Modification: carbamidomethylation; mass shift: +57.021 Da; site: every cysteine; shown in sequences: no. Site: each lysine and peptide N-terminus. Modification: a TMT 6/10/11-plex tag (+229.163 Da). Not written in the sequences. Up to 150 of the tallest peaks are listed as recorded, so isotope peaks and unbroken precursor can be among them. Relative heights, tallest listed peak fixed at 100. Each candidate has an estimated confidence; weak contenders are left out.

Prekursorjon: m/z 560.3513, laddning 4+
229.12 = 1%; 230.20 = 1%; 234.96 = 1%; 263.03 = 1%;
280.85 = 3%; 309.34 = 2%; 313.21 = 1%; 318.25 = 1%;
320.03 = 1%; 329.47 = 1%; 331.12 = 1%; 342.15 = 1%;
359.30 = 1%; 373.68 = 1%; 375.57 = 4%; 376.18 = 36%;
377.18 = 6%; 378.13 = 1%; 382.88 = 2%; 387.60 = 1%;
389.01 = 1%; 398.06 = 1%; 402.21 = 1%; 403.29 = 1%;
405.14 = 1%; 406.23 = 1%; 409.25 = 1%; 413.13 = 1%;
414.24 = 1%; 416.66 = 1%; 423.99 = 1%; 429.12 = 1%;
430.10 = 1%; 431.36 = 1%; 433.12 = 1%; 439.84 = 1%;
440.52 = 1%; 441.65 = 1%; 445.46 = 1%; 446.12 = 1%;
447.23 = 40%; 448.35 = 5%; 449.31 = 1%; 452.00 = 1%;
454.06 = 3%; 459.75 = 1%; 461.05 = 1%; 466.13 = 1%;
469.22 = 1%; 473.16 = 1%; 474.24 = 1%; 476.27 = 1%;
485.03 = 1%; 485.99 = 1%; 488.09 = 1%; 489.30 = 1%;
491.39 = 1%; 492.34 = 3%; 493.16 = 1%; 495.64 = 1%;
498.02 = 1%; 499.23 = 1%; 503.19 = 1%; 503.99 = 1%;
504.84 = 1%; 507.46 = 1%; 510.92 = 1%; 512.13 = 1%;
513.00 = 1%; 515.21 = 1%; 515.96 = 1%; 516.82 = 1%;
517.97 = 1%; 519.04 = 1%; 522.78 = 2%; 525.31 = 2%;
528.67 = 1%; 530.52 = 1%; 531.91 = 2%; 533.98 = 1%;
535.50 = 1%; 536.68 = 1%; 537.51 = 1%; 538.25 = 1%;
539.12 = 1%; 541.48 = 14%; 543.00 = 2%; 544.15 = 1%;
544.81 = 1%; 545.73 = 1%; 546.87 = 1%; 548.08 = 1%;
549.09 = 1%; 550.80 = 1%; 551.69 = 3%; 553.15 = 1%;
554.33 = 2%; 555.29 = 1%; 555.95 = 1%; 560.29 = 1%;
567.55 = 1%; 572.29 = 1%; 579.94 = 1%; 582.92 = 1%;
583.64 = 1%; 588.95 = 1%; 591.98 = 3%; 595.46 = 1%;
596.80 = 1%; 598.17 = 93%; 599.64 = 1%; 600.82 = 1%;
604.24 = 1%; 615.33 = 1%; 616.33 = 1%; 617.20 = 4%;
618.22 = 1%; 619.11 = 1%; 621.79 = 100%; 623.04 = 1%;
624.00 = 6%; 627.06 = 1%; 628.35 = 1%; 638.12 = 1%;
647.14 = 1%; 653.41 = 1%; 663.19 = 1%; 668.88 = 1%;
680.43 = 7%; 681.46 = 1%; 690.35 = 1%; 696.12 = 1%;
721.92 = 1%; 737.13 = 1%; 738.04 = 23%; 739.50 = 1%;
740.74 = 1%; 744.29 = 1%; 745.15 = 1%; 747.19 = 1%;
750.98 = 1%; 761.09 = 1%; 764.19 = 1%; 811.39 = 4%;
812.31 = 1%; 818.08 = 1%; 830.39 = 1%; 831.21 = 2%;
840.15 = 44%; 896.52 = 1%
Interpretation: KGNLVYIIDFGLAK (secure)
Calculated monoisotopic mass: 2237.3756 Da
Precursor error: +0.2 ppm
Intensity explained: 41%
Cleavages seen: 7 of 13
Order not shown by the fragments: K1-I7
Peak annotations: y3^2 (280.85), y1 (376.18), y1+i (377.18), y5^2 (382.88), y2 (447.23), y2+i (448.35), b10^3 (541.48), y4 (617.20), y4+i (618.22), b7^2 (624.00), b8^2 (680.43), b9^2 (738.04), b10^2 (811.39), b11^2 (840.15)

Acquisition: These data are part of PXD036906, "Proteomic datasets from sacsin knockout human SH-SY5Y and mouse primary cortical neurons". The specimen is from Mus musculus. Digestion enzyme: trypsin. Which fragmentation method? CID. Fragment tolerance: 0.5 m/z.